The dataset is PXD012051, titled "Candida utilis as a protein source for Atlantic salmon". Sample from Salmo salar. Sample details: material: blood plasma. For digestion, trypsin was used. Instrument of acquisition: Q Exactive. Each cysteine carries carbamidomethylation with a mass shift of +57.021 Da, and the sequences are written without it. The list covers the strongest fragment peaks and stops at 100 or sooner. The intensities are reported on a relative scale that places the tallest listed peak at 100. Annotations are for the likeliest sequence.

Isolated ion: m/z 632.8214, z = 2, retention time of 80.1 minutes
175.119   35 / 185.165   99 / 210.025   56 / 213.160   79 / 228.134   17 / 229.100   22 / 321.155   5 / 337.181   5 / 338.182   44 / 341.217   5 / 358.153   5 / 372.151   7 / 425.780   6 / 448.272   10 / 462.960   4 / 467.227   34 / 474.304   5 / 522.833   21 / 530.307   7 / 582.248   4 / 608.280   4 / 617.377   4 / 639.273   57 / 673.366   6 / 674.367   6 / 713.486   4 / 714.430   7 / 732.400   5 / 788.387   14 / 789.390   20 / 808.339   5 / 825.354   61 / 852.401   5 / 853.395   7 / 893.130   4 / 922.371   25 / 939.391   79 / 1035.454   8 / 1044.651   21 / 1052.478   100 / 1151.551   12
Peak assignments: 175.119 y1 | 338.182 y2 | 467.227 y3 | 582.248 y4 | 639.273 y5 | 825.354 y6 | 939.391 y7 | 1052.478 y8 | 1151.551 y9 | 213.160 b2 | 321.155 y2-NH3 | 922.371 y7-NH3 | 1035.454 y8-NH3 | 185.165 a2 | 228.134 int IN | 358.153 int NWG
Likeliest peptide: IVINWGDEYR - 99%
Calculated mass: 1263.6248 Da
Measured neutral mass: 1263.628 Da
Order not shown by the fragments: none